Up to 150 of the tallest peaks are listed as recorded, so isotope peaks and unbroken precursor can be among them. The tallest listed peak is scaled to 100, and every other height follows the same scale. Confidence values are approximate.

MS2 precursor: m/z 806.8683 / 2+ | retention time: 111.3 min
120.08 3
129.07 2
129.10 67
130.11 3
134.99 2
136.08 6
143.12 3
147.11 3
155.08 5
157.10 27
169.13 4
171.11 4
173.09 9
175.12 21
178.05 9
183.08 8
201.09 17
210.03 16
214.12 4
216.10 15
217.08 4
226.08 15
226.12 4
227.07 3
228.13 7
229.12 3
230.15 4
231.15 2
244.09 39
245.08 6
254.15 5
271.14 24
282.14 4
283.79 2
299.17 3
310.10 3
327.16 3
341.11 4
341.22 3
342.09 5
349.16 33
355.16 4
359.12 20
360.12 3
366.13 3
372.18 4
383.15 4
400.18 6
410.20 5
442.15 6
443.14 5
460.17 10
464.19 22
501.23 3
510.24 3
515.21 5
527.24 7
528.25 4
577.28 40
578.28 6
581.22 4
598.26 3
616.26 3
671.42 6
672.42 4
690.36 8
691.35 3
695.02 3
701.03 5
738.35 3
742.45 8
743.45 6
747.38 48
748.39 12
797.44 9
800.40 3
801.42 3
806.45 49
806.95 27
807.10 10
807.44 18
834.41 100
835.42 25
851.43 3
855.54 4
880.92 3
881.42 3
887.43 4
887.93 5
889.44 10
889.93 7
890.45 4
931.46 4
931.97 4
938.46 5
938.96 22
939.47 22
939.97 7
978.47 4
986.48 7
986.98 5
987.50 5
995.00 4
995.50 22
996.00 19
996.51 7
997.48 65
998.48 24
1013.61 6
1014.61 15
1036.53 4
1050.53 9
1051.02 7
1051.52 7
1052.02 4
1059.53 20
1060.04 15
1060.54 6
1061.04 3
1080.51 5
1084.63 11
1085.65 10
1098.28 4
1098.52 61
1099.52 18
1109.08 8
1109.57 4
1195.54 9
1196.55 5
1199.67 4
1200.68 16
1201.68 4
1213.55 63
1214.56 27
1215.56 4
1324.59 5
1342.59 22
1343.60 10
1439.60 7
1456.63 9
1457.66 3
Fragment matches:
mz,ion
175.12,y1
349.16,y3
464.19,y4
577.28,y5
690.36,y6
747.38,y7
834.41,y8
997.48,y9
1098.52,y10
1213.55,y11
1342.59,y12
1456.63,y13
157.10,b2
271.14,b3
400.18,b4
515.21,b5
616.26,b6
1080.51,y10-H2O
1195.54,y11-H2O
1324.59,y12-H2O
1439.60,y13-NH3
383.15,b4-NH3
129.10,a2
372.18,a4
143.12,GI-CO internal
171.11,GI internal
214.12,VN internal
216.10,NE-CO internal
217.08,DT internal
226.08,NE-H2O internal
227.07,ED-H2O internal
229.12,LD internal
244.09,NE internal
245.08,ED internal
341.11,NED-H2O internal
359.12,NED internal
460.17,NEDT internal
136.08,immonium Y
130.11,a2 13C
360.12,NED internal 13C
578.28,y5 13C
691.35,y6 13C
748.39,y7 13C
835.42,y8 13C
998.48,y9 13C
1099.52,y10 13C
1196.55,y11-H2O 13C
1214.56,y11 13C
1215.56,y11 13C2
1343.60,y12 13C
Top candidate: GVNEDTYSGILDCAR
Certainty: near certain
Modified residues: none
Chemical formula: C66H105N19O26S
Explained intensity: 58%
Backbone bonds with an ion: 12 of 14
Source protein: Mitochondrial glutamate carrier 1 (SLC25A22, Q9H936)
Protein positions: 259-273
Organism: Homo sapiens
Order not fixed by the main ion series: G1-V2, C13-A14

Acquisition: Species listed for the study: Homo sapiens and Mus musculus. Protein cleavage by trypsin. Measurements were performed with Q Exactive as the instrument.